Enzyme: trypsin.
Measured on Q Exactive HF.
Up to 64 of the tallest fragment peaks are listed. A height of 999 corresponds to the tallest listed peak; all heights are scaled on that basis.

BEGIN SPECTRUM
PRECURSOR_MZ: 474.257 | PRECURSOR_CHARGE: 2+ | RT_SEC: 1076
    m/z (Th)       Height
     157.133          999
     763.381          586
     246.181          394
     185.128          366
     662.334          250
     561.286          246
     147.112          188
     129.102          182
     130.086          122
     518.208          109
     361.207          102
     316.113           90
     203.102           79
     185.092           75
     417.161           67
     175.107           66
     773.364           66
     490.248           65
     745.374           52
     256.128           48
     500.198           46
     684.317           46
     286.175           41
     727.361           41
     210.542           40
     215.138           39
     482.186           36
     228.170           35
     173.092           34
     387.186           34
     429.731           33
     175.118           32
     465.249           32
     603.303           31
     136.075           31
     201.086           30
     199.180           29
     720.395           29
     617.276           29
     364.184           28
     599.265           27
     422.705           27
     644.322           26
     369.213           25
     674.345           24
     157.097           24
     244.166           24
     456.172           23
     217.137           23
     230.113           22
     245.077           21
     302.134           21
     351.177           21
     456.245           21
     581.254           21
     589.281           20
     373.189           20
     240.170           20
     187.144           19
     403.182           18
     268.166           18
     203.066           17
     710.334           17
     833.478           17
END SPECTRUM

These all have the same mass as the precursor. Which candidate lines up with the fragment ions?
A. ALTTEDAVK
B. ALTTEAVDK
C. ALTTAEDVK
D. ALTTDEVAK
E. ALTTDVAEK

C fits best. Matched ions (b and y): 7 for A, 7 for B, 9 for C, 6 for D and 6 for E.

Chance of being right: 0.99
Fragment ions: a2 = 157.133, y7 = 763.381, y2 = 246.181, b2 = 185.128, y6 = 662.334, y5 = 561.286, y1 = 147.112, y1-H2O = 129.102, y1-NH3 = 130.086, y3 = 361.207, AED internal = 316.113, TT internal = 203.102, TT-H2O internal = 185.092, TAED internal = 417.161, TT-CO internal = 175.107, y4 = 490.248, y7-H2O = 745.374, b7-H2O = 684.317, b3 = 286.175, LT internal = 215.138, y2-H2O = 228.170, TA internal = 173.092, y8-H2O 2+ = 429.731, prec-H2O 2+ = 465.249, AE internal = 201.086, y6-H2O = 644.322, b4-H2O = 369.213, ED internal = 245.077, TAE internal = 302.134, y7-H2O 2+ = 373.189, LT-CO internal = 187.144, TTAE internal = 403.182, b3-H2O = 268.166